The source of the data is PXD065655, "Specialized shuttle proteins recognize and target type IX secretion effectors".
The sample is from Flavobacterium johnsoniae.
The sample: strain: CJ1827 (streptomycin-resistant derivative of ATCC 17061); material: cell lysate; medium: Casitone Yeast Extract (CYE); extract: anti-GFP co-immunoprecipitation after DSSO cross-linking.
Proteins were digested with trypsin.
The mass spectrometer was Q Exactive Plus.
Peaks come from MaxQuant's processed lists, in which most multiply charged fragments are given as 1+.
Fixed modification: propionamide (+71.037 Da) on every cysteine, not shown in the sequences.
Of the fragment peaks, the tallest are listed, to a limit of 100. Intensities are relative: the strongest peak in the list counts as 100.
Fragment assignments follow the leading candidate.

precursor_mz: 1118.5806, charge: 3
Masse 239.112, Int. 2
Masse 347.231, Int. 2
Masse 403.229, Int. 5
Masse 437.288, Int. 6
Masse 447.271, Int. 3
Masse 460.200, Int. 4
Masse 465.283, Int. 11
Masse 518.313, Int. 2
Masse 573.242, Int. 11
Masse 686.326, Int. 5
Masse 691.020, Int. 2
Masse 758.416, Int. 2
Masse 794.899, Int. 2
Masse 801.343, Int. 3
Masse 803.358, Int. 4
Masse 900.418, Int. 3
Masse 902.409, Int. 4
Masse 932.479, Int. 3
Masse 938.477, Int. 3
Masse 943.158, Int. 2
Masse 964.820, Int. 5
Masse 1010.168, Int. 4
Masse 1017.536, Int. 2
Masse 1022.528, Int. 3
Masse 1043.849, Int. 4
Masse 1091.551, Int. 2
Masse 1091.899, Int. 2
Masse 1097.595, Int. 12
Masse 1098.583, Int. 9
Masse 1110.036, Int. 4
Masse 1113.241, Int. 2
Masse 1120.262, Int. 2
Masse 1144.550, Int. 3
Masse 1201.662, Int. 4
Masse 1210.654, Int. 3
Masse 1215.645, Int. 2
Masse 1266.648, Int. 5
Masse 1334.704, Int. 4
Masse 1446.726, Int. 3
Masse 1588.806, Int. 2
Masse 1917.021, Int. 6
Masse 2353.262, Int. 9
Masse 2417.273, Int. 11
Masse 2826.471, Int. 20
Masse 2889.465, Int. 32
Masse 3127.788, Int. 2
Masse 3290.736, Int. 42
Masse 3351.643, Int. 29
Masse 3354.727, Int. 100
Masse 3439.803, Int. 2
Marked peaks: none made
Likeliest peptide: no confident match